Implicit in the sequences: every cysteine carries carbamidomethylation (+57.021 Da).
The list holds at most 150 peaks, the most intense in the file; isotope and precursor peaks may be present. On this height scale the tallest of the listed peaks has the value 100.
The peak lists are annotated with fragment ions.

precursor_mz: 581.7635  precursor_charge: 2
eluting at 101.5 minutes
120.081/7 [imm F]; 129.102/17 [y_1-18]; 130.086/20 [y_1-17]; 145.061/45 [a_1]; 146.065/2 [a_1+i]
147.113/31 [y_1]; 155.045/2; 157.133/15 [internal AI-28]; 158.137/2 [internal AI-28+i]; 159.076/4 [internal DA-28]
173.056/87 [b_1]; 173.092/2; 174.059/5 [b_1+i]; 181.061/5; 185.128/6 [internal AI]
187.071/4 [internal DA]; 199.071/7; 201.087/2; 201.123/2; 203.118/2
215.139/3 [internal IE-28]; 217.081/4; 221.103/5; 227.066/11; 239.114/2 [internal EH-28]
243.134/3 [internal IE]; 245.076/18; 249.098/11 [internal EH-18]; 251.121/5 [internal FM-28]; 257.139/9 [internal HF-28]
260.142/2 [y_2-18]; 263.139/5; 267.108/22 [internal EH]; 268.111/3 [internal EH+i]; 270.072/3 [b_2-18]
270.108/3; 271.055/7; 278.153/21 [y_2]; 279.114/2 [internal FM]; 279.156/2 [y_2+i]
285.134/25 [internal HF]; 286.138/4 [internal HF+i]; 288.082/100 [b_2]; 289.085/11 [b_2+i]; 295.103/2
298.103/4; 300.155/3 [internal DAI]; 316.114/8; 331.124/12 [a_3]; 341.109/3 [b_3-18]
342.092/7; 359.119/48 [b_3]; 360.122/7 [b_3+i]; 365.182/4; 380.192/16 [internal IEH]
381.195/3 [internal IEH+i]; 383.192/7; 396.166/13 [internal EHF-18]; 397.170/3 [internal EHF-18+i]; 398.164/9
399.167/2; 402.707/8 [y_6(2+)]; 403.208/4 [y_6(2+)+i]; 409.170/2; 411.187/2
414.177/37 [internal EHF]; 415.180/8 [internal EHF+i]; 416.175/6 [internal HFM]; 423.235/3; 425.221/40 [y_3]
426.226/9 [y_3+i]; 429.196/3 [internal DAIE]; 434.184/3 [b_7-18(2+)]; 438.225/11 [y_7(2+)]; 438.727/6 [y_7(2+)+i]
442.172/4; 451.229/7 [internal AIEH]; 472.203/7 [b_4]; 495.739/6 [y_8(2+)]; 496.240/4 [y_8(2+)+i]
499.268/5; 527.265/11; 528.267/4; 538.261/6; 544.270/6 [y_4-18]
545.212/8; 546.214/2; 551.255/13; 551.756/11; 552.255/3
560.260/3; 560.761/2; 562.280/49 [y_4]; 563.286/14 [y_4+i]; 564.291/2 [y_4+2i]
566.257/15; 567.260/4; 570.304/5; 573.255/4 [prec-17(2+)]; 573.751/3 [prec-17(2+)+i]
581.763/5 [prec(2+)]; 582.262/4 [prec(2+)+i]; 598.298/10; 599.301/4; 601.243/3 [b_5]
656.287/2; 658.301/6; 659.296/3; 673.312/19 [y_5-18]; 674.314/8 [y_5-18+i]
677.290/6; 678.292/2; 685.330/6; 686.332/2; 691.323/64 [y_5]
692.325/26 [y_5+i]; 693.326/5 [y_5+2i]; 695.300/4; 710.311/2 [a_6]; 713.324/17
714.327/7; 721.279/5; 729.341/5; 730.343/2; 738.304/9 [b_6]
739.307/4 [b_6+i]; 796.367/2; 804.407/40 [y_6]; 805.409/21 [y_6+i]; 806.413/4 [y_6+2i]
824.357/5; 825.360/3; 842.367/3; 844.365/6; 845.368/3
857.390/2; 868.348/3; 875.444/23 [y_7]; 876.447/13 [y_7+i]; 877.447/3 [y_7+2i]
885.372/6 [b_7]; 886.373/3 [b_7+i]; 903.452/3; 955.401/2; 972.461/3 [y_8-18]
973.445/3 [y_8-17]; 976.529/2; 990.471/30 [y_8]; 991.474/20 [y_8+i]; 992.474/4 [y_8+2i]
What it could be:
* [Carbamyl]-EDAIEHFMK [0.99]
Monoisotopic mass: 1161.5125 Da | Precursor mass error: -0.0 ppm | Share of listed intensity explained: 77% | Protein: Poly [ADP-ribose] polymerase 1 (PARP1, P09874) | Residues: 608-616 | Measured neutral mass: 1161.512 Da | Residues the ladder does not order: none

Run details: Sample origin: Homo sapiens. Conditions of this sample: run type: fraction series; strain: HEK293; material: cells; dose: 250 µg peptide; fraction: 02. Digestion of the proteins employed trypsin. Fragmentation was done with HCD.